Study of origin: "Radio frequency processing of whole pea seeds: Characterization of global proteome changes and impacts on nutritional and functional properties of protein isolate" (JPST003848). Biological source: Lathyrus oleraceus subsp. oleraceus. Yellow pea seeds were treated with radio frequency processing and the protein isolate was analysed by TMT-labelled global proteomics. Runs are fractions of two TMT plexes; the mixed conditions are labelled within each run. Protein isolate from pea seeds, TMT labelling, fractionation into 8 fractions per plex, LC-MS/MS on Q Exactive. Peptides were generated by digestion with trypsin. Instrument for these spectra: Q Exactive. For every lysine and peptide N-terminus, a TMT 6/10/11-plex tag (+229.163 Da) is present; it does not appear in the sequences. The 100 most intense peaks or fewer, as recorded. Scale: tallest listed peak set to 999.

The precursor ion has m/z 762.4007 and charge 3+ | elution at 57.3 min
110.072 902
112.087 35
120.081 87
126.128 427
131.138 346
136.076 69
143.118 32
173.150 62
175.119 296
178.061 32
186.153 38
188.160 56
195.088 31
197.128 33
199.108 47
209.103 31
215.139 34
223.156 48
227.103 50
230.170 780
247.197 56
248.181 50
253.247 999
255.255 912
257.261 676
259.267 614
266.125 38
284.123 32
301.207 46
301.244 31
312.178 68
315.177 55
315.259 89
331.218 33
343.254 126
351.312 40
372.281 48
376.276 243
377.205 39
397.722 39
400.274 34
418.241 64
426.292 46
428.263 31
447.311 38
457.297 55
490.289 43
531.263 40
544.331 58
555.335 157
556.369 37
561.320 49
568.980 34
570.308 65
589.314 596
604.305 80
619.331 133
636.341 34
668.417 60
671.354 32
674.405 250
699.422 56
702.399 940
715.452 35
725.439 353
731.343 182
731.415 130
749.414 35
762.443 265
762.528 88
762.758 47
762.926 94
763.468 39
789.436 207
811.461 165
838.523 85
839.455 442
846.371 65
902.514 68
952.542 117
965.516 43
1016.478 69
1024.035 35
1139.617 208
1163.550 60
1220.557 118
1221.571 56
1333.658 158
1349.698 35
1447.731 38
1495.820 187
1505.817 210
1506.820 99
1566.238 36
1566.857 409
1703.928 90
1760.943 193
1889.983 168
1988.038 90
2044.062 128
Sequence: ASSNLHLLGFGIN[Deamidated]AENNQR [0.99]
Precursor mass error: +1.7 ppm; Matched intensity: 40%; Cleavages seen: 12 of 18; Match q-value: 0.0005; Source protein: Cupin type-1 domain-containing protein (KIW84_056028, A0A9D4X1R0); Position in protein: 377-395; Measured neutral mass: 2284.180 Da
Annotated peaks: H immonium 110.072 | R-NH3 immonium 112.087 | F immonium 120.081 | tag reporter 126.128 | tag reporter 131.138 | y_1 175.119 | intact tag 230.170 | b_1 301.207 | y_4 531.263 | a_4 561.320 | b_4 589.314 | a_5 674.405 | b_5 702.399 | y_6 731.343 | a_6 811.461 | b_6 839.455 | y_7 846.371 | b_7 952.542 | y_9 1016.478 | y_10 1163.550 | y_11 1220.557 | y_11 isotope 1221.571 | y_12 1333.658